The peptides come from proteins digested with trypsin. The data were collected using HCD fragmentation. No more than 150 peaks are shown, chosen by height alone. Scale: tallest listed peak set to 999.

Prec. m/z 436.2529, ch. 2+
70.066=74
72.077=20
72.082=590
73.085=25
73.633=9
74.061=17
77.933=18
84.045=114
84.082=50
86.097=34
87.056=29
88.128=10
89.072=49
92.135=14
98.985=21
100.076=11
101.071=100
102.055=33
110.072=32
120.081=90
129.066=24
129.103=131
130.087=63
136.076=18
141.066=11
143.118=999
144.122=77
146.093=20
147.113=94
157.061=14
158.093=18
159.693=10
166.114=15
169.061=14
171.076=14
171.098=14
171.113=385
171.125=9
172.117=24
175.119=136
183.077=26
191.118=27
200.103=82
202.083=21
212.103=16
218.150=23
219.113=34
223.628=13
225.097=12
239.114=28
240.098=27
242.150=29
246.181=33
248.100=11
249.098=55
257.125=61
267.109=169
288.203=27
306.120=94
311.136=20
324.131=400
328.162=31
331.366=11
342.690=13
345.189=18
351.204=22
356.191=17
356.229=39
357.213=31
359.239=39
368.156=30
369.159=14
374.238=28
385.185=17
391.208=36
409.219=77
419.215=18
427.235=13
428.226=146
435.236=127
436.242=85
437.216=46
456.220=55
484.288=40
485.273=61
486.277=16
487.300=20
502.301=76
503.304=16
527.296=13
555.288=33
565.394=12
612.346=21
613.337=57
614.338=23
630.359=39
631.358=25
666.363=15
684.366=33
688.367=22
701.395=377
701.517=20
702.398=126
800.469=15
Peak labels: 147.113 y1 +K, 246.181 y2 +V, 374.238 y3 +Q, 502.301 y4 +Q, 630.359 y5 +Q, 701.395 y6 +A, 351.204 y6++, 800.469 y7 +V, 171.113 b2 +AV, 242.150 b3 +A, 129.103 y1-H2O, 130.087 y1-NH3, 356.229 y3-H2O, 357.213 y3-NH3, 484.288 y4-H2O, 485.273 y4-NH3, 613.337 y5-NH3, 684.366 y6-NH3, 342.690 y6-NH3++, 143.118 a2, 200.103 AQ internal, 257.125 QQ internal, 328.162 AQQ internal, 356.191 QQV internal, 385.185 QQQ internal, 456.220 AQQQ internal, 72.082 immonium V, 84.045 immonium Q-NH3, 84.082 immonium K-NH3, 101.071 immonium Q, 73.085 immonium V 13C, 144.122 a2 13C, 172.117 b2 13C, 486.277 y4-NH3 13C, 503.304 y4 13C, 614.338 y5-NH3 13C, 631.358 y5 13C, 702.398 y6 13C
Potential peptides:
  AVAQQQVK | 99%
Elemental formula: C37H66N12O12; Precursor mass error: -1.2 ppm; Cleavages seen: 7 of 7; Observed mass: 870.491 Da